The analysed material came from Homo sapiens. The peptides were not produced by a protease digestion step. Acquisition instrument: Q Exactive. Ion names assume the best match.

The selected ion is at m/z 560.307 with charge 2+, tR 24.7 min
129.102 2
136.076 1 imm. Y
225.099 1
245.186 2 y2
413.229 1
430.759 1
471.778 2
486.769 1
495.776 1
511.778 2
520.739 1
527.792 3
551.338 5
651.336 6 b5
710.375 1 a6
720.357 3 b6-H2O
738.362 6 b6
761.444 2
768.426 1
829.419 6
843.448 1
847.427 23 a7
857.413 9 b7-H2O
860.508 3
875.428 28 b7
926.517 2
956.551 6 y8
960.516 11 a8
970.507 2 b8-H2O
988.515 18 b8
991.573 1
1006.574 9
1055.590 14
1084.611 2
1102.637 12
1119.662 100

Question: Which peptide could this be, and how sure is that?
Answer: YPRPHSHLL (0.99)